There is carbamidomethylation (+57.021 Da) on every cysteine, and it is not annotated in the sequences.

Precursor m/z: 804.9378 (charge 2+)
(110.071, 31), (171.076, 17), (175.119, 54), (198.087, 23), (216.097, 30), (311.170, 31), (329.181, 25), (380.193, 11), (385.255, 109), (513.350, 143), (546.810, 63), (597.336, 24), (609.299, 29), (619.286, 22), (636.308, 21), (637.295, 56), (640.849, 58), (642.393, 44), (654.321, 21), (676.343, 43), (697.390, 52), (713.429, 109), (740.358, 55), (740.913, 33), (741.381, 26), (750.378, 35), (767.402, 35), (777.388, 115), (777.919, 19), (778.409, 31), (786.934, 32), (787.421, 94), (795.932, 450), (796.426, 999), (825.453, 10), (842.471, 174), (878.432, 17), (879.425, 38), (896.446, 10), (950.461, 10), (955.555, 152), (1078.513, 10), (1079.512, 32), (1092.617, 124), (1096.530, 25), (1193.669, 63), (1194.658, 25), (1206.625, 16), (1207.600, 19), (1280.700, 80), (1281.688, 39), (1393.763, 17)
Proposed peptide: QSLSTHLEAEKPLR (prob. 0.99)
PTMs: none
Error: -1.3 ppm
Explained intensity: 84%
Organism: Homo sapiens
Observed mass: 1607.861 Da
Order taken from the database: P12-L13
Identified fragments: 110.071 [immonium H], 175.119 [y1], 198.087 [b2-H2O], 216.097 [b2], 311.170 [b3-H2O], 329.181 [b3], 380.193 [int(HLE)], 385.255 [y3], 513.350 [y4], 546.810 [y9^2], 597.336 [y10^2], 636.308 [b6-H2O], 637.295 [b6-NH3], 640.849 [y11^2], 642.393 [y5], 654.321 [b6], 697.390 [y12^2], 713.429 [y6], 740.913 [y13^2], 750.378 [b7-NH3], 767.402 [b7], 795.932 [parent-H2O^2], 796.426 [parent-NH3^2], 825.453 [y7-NH3], 842.471 [y7], 878.432 [b8-H2O], 879.425 [b8-NH3], 896.446 [b8], 950.461 [b9-NH3], 955.555 [y8], 1078.513 [b10-H2O], 1092.617 [y9], 1096.530 [b10], 1193.669 [y10], 1207.600 [b11-NH3], 1280.700 [y11]

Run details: The sample comes from Homo sapiens. The digestion used trypsin. The method of fragmentation was HCD.